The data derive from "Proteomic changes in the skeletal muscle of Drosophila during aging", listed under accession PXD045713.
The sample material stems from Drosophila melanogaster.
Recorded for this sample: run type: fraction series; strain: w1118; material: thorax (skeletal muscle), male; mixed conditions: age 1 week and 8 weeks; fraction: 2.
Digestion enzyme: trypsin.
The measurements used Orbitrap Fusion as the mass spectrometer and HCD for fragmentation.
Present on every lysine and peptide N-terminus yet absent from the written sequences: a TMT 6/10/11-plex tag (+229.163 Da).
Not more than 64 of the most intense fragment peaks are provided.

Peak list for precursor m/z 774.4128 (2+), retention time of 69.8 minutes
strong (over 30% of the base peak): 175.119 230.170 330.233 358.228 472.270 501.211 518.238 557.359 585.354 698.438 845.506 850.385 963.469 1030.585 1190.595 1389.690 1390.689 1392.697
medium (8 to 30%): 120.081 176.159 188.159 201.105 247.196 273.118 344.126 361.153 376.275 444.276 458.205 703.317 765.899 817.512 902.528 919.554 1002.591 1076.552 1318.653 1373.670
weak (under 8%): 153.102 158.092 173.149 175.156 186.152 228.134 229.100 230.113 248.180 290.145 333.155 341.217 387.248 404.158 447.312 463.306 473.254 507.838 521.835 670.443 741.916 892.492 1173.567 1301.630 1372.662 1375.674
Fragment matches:
imm(F) 120.081
y1-NH3+ 158.092
y1+ 175.119
int. PM-CO 201.105
int. NI 228.134
int. PM 229.100
tag ion 230.170
y2-NH3+ 273.118
y2+ 290.145
a1+ 330.233
int. FGQ 333.155
int. NIL 341.217
int. PMD 344.126
b1+ 358.228
y3-NH3+ 404.158
a2+ 444.276
b2+ 472.270
y4-NH3+ 501.211
y4+ 518.238
a3+ 557.359
b3+ 585.354
a4+ 670.443
b4+ 698.438
y6+ 703.317
precursor-NH3++ 765.899
a5+ 817.512
b5+ 845.506
y7+ 850.385
b6+ 902.528
y8+ 963.469
a7+ 1002.591
b7+ 1030.585
y9+ 1076.552
y10-NH3+ 1173.567
y10+ 1190.595
Interpretation: QNILFGQPMDR
Reliability: 99%
PTMs: only the fixed ones
Formula: C65[13C]4H111N18[15N]O19S
Explained intensity: 74%
Bonds covered: 9 of 10
Order taken from the database: P8-M9